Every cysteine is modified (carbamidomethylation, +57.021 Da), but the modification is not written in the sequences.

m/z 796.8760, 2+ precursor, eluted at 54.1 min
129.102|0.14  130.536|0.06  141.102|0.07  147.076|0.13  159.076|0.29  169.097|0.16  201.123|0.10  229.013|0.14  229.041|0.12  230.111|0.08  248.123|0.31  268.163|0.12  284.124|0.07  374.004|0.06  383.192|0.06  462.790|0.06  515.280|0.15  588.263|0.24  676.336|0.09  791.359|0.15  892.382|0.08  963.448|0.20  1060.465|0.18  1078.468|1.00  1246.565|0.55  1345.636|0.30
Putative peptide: KMSESLDTADPAVTGA
How sure: 99%
Not ruled out: nothing close
Elemental formula: C65H109N17O27S
Calculated monoisotopic mass: 1591.7400 Da
Precursor error: -1.6 ppm
Matched intensity: 87%
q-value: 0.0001
Residues whose order the peaks leave open: K1-L6, T8-A9, G15-A16
Identified fragments: y2 = 147.076 | y3 = 248.123 | y6 = 515.280 | b6 = 676.336 | b7 = 791.359 | b9 = 963.448 | b10 = 1078.468 | b11^2 = 588.263 | b12 = 1246.565 | b13 = 1345.636 | y3-H2O = 230.111 | b10-H2O = 1060.465 | PA-CO internal = 141.102 | TG internal = 159.076 | PA internal = 169.097 | SL internal = 201.123 | PAV internal = 268.163 | ADP internal = 284.124 | DPAV internal = 383.192

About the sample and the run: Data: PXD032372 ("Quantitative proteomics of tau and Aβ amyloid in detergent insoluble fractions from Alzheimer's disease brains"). This one is from Homo sapiens. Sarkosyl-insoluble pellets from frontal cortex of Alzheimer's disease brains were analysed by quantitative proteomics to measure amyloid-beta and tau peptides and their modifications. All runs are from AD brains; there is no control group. Sample conditions: material: frontal cortex; clinical group: Alzheimer's disease. The protease used was Lys-N. The spectra come from Orbitrap Eclipse, and fragmentation was by HCD.